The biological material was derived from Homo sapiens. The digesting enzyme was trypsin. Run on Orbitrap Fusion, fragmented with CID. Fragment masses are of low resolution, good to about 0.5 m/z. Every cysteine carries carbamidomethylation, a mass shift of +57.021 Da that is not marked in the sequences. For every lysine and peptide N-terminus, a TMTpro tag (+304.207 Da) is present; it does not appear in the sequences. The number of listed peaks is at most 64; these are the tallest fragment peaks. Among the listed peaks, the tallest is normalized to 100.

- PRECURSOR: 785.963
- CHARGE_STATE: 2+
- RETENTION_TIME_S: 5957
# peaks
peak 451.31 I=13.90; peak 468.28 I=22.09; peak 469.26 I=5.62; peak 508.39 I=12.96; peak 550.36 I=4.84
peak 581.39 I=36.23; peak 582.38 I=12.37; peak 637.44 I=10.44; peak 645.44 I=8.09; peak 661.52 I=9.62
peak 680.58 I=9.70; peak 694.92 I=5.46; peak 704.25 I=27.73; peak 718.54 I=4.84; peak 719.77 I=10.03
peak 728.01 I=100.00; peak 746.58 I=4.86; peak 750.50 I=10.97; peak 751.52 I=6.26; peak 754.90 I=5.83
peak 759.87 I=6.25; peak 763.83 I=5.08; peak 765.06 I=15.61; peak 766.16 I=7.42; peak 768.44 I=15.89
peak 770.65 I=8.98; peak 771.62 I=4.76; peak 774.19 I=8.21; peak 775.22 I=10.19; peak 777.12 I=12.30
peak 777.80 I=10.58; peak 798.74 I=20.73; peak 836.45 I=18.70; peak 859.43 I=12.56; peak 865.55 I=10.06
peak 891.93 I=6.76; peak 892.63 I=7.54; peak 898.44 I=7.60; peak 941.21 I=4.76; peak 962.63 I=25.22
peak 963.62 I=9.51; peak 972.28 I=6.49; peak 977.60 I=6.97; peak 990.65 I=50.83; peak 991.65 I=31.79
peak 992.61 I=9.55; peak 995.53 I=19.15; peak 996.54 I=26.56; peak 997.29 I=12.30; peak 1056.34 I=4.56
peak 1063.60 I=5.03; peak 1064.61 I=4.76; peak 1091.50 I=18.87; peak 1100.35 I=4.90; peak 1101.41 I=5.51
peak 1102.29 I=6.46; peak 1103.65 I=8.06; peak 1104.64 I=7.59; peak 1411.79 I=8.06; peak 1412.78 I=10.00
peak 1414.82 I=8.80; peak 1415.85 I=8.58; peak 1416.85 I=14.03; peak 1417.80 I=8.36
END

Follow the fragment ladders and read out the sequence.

The precursor is at m/z 785.963, its charge is 2+, and its neutral mass is 1569.911 Da.

y ions: C-terminus first, starting mass water plus a proton (19.018):
y1 451.31: +432.29 = K(+304.21)
y2 508.39: +57.08 = G
y3 645.44: +137.05 = H
y4 746.58: +101.14 = T
y6 990.65: +244.07 = a gap (could be D + E, or F + P, or L/I + M, or M(+15.99) + P, in either order)
y7 1103.65: +113.00 = L/I
Step from the final y ion to the whole peptide (MH+): 467.27 = Y with the terminal +304.21

b series | from N-terminus | start H+ (1.007):
b1 468.28: +467.27 = Y with the terminal +304.21
b2 581.39: +113.11 = L/I
b? 1063.60: +482.21 = a gap, left open
From the last b ion to the whole peptide (MH+ - H2O): 489.31 = a gap (could be G + K(+304.21), in either order)

Combined: YL[244.07]THGK. These steps give only the mass of each gap. L = Leu or Ile.

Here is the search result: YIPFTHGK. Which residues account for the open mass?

PF weighs 244.121, for the gap of 244.07.
Calculated mass 1569.916 Da; observed 1569.911 Da.

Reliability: 98%
Annotation: 451.31 = y1; 508.39 = y2; 645.44 = y3; 746.58 = y4; 990.65 = y6; 1103.65 = y7; 468.28 = b1; 581.39 = b2; 1063.60 = b6; 777.12 = parent-18(2+); 469.26 = b1 iso1; 582.38 = b2 iso1; 991.65 = y6 iso1